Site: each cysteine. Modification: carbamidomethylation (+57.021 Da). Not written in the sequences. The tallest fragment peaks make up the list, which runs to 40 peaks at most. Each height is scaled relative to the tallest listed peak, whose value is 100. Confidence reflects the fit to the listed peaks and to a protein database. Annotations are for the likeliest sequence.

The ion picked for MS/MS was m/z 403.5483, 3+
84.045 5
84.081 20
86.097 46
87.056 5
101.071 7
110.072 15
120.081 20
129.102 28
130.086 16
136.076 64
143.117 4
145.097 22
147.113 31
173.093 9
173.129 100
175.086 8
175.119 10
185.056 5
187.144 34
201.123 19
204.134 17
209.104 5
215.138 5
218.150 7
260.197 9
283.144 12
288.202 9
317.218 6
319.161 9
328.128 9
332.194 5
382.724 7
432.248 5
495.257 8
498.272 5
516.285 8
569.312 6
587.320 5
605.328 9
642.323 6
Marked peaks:
imm(K-NH3): 84.08
imm(L/I): 86.10
imm(N): 87.06
imm(H): 110.07
y1-H2O: 129.10
y1-NH3: 130.09
y1: 147.11
a2: 187.14
y2: 204.13
b2: 215.14
y3: 317.22
y7^2: 382.72
Best candidate: TIDDPNHVLGK
Posterior probability: 0.99
Elemental formula: C52H85N15O18; Theoretical neutral mass: 1207.6197 Da; Backbone bonds with an ion: 5 of 10; Source protein: IBR domain-containing protein (CELE_F26F12.3, H2KYE2); Species: Caenorhabditis elegans; Neutral mass: 1207.623 Da

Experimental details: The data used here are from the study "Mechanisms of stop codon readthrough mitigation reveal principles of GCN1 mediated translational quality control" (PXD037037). Species listed for the study: Caenorhabditis elegans and Homo sapiens. The study examines how metazoan cells clear proteins made by stop codon readthrough into the 3′UTR, involving the BAG6 chaperone complex and the ribosome collision sensor GCN1. Proteomics covers affinity pull-downs (GFP-Trap interactome and mRNA pull-down of a YFP reporter) from C. elegans and samples from human HEK293 cells. Digested with trypsin. Fragmentation by HCD; spectra measured on Q Exactive HF.